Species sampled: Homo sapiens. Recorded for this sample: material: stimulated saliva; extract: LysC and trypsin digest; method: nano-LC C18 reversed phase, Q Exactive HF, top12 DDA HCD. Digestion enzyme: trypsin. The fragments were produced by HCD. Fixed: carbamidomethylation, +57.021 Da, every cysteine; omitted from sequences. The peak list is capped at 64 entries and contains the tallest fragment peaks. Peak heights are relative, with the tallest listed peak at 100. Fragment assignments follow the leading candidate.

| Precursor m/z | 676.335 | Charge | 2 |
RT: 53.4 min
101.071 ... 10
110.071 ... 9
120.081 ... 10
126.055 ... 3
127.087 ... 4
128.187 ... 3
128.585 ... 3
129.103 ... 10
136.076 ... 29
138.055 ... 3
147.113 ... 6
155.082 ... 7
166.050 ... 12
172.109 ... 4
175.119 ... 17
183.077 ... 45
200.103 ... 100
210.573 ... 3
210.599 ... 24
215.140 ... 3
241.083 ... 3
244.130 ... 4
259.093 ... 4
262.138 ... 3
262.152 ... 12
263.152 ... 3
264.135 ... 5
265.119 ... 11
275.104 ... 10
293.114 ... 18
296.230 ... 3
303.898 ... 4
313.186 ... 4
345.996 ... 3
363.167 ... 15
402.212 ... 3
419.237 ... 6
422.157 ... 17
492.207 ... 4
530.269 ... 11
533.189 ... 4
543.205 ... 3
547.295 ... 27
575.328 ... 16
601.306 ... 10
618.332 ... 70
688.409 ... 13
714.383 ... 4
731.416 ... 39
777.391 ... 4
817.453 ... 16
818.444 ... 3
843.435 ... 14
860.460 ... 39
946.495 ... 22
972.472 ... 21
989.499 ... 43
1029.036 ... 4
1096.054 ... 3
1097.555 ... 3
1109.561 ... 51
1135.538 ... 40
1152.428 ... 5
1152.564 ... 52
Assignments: 175.119 -> y(1), 262.152 -> y(2), 419.237 -> y(3), 547.295 -> y(4), 618.332 -> y(5), 731.416 -> y(6), 860.460 -> y(7), 989.499 -> y(8), 1152.564 -> y(9), 200.103 -> b(2), 363.167 -> b(3), 492.207 -> b(4), 402.212 -> y(3)-NH3, 530.269 -> y(4)-NH3, 601.306 -> y(5)-NH3, 843.435 -> y(7)-NH3, 972.472 -> y(8)-NH3, 1135.538 -> y(9)-NH3, 183.077 -> b(2)-NH3, 172.109 -> a(2), 241.083 -> internal EE-H2O, 259.093 -> internal EE, 265.119 -> internal YE-CO, 275.104 -> internal YE-H2O, 293.114 -> internal YE, 313.186 -> internal IAQ, 422.157 -> internal YEE, 101.071 -> Imm-Q, 136.076 -> Imm-Y
Peptide: AQYEEIAQR[+0.9840]SR - 50% or AQYEEIAQ[+0.9840]RSR - 45%
Neutral mass: 1350.655 Da